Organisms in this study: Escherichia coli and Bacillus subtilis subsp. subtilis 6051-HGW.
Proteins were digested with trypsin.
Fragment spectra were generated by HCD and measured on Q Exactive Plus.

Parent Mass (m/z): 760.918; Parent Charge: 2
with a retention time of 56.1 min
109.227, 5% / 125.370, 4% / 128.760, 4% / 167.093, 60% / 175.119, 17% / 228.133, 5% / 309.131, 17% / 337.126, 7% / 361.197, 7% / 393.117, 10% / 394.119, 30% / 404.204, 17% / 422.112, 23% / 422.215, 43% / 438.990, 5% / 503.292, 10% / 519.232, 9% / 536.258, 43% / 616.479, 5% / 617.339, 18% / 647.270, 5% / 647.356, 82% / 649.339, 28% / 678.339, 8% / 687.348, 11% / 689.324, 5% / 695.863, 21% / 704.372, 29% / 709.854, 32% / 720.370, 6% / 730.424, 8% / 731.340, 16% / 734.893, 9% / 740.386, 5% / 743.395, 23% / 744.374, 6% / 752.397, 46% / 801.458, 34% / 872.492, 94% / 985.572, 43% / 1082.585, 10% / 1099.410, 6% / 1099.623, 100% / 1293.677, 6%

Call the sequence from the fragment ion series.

The precursor ion (m/z 760.918, charge 2+) has a neutral mass of 1519.821 Da.

y series, C-terminal end first, starting from the mass of water plus a proton (19.018):
y1 175.119: +156.101 = R
y(n) 503.292: +328.173 = a stretch that the mass alone does not identify
y(n) 617.339: +114.047 = N
y(n) 730.424: +113.085 = L/I
y(n) 801.458: +71.034 = A
y(n) 872.492: +71.034 = A
y(n) 985.572: +113.080 = L/I
y(n) 1099.623: +114.051 = N
From the last y ion up to MH+: 421.21 = a stretch that the mass alone does not identify

With a proton (1.007) as the starting point, the b ladder from the N-terminus reads:
b2 228.133: +227.126 = a gap, perhaps A + R, or L/I + N, or Q + V
b3 422.215: +194.082 = H(+57.02)
b4 536.258: +114.043 = N
b5 649.339: +113.081 = L/I
b6 720.370: +71.031 = A

Sequence with mass gaps: [227.126 Da]H(cam)NLAALN[328.173 Da]R. L stands for leucine or isoleucine, which have the same mass.

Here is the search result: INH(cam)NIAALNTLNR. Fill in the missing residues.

- IN: calculated 227.127, observed 227.126
- TLN: calculated 328.175, observed 328.173
The peptide's calculated mass is 1519.822 Da.

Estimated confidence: high, 90%
Annotation:
175.12 y1
228.13 b2
309.13 int. NH(cam)
404.20 b3-18
422.22 b3
503.29 y4
519.23 b4-17
536.26 b4
617.34 y5
647.36 y11^2
649.34 b5
695.86 y12-17^2
704.37 y12^2
720.37 b6
730.42 y6
752.40 precursor-17^2
801.46 y7
872.49 y8
985.57 y9
1082.59 y10-17
1099.62 y10